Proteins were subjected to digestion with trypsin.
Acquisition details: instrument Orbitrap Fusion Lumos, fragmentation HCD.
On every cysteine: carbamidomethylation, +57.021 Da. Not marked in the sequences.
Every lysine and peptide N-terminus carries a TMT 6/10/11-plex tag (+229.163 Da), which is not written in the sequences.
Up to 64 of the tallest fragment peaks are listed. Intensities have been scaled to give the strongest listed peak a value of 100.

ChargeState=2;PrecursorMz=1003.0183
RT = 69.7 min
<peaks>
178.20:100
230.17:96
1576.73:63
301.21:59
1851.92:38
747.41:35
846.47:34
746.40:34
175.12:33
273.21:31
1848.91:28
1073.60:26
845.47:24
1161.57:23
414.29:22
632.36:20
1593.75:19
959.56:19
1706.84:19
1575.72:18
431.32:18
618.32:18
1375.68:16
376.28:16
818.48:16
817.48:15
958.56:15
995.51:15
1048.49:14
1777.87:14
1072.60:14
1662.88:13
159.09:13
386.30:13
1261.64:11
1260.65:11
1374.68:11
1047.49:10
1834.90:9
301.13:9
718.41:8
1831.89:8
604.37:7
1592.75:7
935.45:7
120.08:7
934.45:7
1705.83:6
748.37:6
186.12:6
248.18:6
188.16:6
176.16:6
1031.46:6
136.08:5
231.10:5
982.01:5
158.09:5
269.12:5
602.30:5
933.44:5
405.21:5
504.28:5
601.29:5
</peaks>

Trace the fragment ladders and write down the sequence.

Precursor m/z = 1003.0183, charge = 2+, neutral mass = 2004.022 Da.

In the y series, reading runs from the C-terminus and begins at water plus a proton (19.018):
y1 175.12: +156.10 = R
y3 405.21: +230.09 = perhaps E + T, or M + V (order unknown)
y4 504.28: +99.07 = V
y5 618.32: +114.04 = N
y7 933.44: +315.12 = perhaps E + W (order unknown)
y8 1047.49: +114.05 = N
End of the y ladder to MH+: 957.54 = an unresolved gap

b series, read from the N-terminus, beginning at a proton (1.007):
b1 301.21: +300.20 = A with the terminal +229.16
b2 414.29: +113.08 = L/I
b 632.36: +218.07 = perhaps A + M(+15.99), or M + S (order unknown)
b 746.40: +114.04 = N
b 845.47: +99.07 = V
b 958.56: +113.09 = L/I
b 1072.60: +114.04 = N

Together the steps give AL[gap 218.07]NVLN[gap 315.12]NV[gap 230.09]R, with each open stretch written as its mass. L stands for leucine or isoleucine, which have the same mass.

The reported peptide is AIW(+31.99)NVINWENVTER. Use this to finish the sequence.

218.07 Da is W(+31.99), whose residues add up to 218.069.
315.12 Da is WE, whose residues add up to 315.122.
230.09 Da is TE, whose residues add up to 230.090.
Calculated mass 2004.027 Da; observed 2004.022 Da.

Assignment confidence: 0.90
Fragment assignments: 158.09 y1-NH3+; 159.09 imm(W); 175.12 y1+; 230.17 tag ion; 273.21 a1+; 301.21 b1+; 386.30 a2+; 405.21 y3+; 414.29 b2+; 504.28 y4+; 601.29 y5-NH3+; 604.37 a3+; 618.32 y5+; 632.36 b3+; 718.41 a4+; 746.40 b4+; 817.48 a5+; 818.48 a5+ iso1; 845.47 b5+; 933.44 y7+; 958.56 b6+; 1047.49 y8+; 1072.60 b7+